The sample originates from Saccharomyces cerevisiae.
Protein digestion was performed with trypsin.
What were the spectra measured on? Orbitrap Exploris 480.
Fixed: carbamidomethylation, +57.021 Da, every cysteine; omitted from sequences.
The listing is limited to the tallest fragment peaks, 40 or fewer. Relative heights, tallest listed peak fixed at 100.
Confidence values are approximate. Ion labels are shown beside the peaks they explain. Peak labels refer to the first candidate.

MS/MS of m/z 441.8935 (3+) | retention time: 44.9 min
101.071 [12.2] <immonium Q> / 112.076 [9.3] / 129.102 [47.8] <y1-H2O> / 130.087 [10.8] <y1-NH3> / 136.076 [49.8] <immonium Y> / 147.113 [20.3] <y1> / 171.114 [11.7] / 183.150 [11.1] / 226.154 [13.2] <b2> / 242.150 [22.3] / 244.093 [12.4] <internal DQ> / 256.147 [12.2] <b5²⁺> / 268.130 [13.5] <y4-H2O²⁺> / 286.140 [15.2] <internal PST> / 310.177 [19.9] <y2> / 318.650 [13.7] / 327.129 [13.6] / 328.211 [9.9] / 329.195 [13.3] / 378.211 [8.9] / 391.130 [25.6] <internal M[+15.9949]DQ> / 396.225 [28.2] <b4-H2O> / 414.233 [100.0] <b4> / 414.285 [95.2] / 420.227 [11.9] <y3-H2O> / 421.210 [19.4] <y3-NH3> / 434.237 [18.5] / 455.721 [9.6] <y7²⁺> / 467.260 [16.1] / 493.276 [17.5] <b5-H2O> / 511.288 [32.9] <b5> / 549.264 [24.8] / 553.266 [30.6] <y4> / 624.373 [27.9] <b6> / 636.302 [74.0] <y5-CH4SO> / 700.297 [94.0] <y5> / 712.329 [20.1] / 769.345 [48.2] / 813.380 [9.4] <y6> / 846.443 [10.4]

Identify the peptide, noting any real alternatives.
KPSTPIM[+15.9949]DQYK
Conf.: very high, 99%

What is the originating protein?
MIOREX complex component 5 (MRX5, P47007), residues 320 to 330.

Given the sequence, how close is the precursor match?
The expected m/z is 441.8920, making the error +3.5 ppm.

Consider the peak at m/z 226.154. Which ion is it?
Peak at m/z 226.154, assigned b2: the first 2 residues (KP), charge 1+.